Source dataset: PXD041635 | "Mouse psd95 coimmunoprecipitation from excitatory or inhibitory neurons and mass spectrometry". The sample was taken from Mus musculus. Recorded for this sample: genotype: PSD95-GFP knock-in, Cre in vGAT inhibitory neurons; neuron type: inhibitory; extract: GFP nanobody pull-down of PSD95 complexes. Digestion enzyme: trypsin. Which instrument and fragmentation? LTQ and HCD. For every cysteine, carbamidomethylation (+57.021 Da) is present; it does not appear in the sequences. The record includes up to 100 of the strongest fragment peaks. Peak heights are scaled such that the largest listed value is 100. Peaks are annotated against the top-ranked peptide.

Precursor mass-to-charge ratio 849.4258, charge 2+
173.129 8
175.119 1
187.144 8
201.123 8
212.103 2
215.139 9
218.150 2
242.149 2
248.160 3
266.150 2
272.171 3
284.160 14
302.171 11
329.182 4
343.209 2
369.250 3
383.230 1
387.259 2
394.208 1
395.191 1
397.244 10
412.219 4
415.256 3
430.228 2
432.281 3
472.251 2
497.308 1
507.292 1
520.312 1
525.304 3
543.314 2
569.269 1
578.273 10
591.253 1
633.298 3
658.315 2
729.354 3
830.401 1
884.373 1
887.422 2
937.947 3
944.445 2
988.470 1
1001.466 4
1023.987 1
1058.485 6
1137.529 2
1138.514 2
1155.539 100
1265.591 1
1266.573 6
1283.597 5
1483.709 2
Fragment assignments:
175.119: y(1) +R
272.171: y(2) +P
343.209: y(3) +A
472.251: y(4) +E
658.315: y(6) +GE
729.354: y(7) +A
830.401: y(8) +T
887.422: y(9) +G
944.445: y(10) +G
1001.466: y(11) +G
1058.485: y(12) +G
1155.539: y(13) +P
578.273: y(13) 2+
1283.597: y(14) +Q
1483.709: y(16) +SL
215.139: b(2) +TL
302.171: b(3) +S
415.256: b(4) +L
543.314: b(5) +Q
1137.529: y(13)-H2O
1138.514: y(13)-NH3
569.269: y(13)-H2O 2+
1265.591: y(14)-H2O
1266.573: y(14)-NH3
633.298: y(14)-H2O 2+
284.160: b(3)-H2O
397.244: b(4)-H2O
525.304: b(5)-H2O
187.144: a(2)
387.259: a(4)
173.129: internal LS-CO
201.123: internal LS
212.103: internal PGG
242.149: internal LQ
329.182: internal SLQ
Best match: TLSLQPGGGGTAGEEAPR - 0.99
Monoisotopic mass: 1696.8380 Da
Bond coverage: 15 of 17
Protein: Adhesion G protein-coupled receptor B2 (Adgrb2, Q8CGM1)
Location: 1352-1369